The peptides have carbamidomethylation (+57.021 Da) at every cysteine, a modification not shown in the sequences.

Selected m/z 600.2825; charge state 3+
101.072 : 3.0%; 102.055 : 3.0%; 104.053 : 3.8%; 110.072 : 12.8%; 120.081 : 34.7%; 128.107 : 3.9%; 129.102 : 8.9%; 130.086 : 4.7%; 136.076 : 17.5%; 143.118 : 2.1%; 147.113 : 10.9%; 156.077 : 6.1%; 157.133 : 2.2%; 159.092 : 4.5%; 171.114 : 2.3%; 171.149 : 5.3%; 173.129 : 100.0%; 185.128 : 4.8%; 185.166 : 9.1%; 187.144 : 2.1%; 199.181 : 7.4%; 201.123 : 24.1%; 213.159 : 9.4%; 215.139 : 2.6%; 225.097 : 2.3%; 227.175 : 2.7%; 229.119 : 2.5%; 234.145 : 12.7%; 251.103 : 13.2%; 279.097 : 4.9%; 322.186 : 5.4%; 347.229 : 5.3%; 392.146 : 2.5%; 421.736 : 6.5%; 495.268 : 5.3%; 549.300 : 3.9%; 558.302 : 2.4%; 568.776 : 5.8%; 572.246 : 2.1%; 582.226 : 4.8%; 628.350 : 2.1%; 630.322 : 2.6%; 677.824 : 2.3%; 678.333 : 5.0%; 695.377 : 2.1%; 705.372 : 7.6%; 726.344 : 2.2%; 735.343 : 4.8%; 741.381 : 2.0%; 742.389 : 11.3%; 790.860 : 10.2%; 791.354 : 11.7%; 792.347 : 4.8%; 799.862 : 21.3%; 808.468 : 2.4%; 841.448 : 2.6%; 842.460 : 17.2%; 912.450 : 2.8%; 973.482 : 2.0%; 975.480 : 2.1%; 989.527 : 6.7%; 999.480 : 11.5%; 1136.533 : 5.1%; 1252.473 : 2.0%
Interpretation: SIEDFAHSSFQ(deam)MALSK
Certainty: 0.99
Competing matches: n/a
Elemental formula: C79H119N19O27S; Precursor mass error: +0.7 ppm; Backbone bonds with an ion: 10 of 15; Protein match: Isocitrate dehydrogenase [NADP] cytoplasmic (IDH1, O75874); Location: 188-203; Organism: Homo sapiens; Measured neutral mass: 1797.826 Da; Order not fixed by the main ion series: S1-I2, F5-A6, S9-Q11, M12-A13
Assigned peaks: [(102.055, "Imm-E"), (104.053, "Imm-M"), (110.072, "Imm-H"), (120.081, "Imm-F"), (129.102, "y1-H2O"), (130.086, "y1-NH3"), (147.113, "y1"), (157.133, "AL-CO internal"), (173.129, "a2"), (185.128, "AL internal"), (201.123, "b2"), (225.097, "HS internal"), (234.145, "y2"), (347.229, "y3"), (392.146, "EDF internal"), (549.300, "y5"), (568.776, "y10^2"), (677.824, "y12^2"), (735.343, "y13^2"), (790.860, "y14-H2O^2"), (791.354, "y14-NH3^2"), (799.862, "y14^2"), (912.450, "y8"), (999.480, "y9"), (1136.533, "y10")]

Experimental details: Organism(s): Homo sapiens. Proteolysis was carried out with trypsin. Fragmentation was done with HCD.